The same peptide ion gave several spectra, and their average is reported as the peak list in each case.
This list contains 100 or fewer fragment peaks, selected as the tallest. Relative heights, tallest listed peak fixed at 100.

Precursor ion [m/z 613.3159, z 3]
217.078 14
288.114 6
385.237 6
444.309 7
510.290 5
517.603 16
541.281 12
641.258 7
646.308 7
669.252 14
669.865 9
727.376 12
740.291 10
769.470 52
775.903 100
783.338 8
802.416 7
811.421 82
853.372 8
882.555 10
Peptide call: SEAPDDFGHIPLDLALK
How sure: probable
Mods: none | Monoisotopic mass: 1836.9258 Da | Order taken from the database: S1-E2, D6-H9, P11-D13, L14-K17
Annotated peaks:
| m/z | ion |
|---|---|
| 444.309 | y4 |
| 769.470 | y7 |
| 385.237 | y7²⁺ |
| 882.555 | y8 |
| 669.865 | y12²⁺ |
| 727.376 | y13²⁺ |
| 775.903 | y14²⁺ |
| 517.603 | y14³⁺ |
| 811.421 | y15²⁺ |
| 541.281 | y15³⁺ |
| 217.078 | b2 |
| 288.114 | b3 |
| 802.416 | y15-H2O²⁺ |
| 510.290 | int PLDLA |
| 669.252 | int PDDFGH |

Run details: Taxonomy: Zea mays. Which fragmentation method? CID.